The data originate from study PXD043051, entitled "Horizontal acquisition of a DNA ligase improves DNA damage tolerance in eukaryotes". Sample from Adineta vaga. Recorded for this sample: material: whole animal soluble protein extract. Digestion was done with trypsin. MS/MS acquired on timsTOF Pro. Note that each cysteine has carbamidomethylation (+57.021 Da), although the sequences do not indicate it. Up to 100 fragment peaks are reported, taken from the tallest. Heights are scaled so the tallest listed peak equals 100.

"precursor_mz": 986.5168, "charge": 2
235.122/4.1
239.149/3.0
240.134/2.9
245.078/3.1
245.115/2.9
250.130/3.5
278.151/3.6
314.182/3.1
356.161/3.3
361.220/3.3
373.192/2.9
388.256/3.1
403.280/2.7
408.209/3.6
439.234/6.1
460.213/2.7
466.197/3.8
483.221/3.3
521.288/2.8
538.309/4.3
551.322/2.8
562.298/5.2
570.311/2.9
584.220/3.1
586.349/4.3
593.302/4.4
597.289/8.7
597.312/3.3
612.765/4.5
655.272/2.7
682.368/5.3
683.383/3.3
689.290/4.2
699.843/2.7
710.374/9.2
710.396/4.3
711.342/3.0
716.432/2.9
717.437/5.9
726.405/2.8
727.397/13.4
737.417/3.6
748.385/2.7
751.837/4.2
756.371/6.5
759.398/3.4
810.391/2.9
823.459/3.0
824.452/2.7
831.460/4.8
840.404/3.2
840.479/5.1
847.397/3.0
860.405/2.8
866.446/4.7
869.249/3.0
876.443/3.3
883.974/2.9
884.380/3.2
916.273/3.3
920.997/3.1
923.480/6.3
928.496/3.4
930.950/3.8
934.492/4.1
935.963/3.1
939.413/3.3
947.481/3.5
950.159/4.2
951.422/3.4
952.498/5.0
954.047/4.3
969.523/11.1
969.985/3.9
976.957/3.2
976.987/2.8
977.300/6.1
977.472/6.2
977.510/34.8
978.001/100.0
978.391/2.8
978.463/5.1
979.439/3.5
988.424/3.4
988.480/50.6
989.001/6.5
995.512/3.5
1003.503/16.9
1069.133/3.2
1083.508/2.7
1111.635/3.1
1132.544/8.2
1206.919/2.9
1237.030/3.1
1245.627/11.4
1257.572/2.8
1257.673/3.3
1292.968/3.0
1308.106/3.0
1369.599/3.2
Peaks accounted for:
y3 +VSR	361.220
y6 +IEL	716.432
y7 +D	831.460
y9 +GN[Deamidated]	1003.503
y10 +E	1132.544
y11 +L	1245.627
b6	727.397
b7 +L	840.479
b8 +E	969.523
b2-H2O	239.149
b2-NH3	240.134
b4-H2O	483.221
b5-NH3	597.289
b6-NH3	710.374
b7-NH3	823.459
b8-NH3	952.498
prec-H2O(2+)	977.510
prec-NH3(2+)	978.001
int. DE	245.078
Sequence: QKDELILEGN[Deamidated]DIELVSR
P(correct): 0.80
Also possible: anything else (prob. 0.20)